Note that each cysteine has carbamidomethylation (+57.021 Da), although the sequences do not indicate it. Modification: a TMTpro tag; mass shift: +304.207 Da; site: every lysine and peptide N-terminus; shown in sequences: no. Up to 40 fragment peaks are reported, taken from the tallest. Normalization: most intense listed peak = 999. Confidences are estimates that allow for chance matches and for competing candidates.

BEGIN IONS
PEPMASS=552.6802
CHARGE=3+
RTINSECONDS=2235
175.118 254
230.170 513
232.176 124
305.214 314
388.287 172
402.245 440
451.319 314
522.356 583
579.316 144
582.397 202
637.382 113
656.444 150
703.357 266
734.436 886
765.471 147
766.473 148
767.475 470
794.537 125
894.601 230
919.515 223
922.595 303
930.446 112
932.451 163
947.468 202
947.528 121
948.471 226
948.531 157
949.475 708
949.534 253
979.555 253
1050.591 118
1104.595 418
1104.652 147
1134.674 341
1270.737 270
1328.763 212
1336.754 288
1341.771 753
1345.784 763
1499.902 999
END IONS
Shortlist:
- KGQPDAK, 99%
Modified residues: only the fixed ones; Molecular formula: C55[13C]21H129N13[15N]6O20; Monoisotopic mass: 1655.0188 Da; Share of listed intensity explained: 27%; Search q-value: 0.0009; Residues whose order the peaks leave open: none
Fragment assignments: whole tag 305.214, y1 451.319, y2 522.356, y3 637.382, y4 734.436, b2 794.537, a3 894.601, y6 919.515, b3 922.595, b5 1134.674

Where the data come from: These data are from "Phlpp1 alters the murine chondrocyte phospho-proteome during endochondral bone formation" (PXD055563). The sample was prepared from Mus musculus. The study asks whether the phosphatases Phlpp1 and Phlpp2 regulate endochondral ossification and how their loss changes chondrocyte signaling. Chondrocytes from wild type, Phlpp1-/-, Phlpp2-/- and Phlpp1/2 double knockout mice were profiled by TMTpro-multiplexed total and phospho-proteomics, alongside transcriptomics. Sample conditions: material: chondrocytes; extract: total protein (unenriched); fraction: 12. Enzyme: trypsin. Which instrument? Orbitrap Fusion Lumos.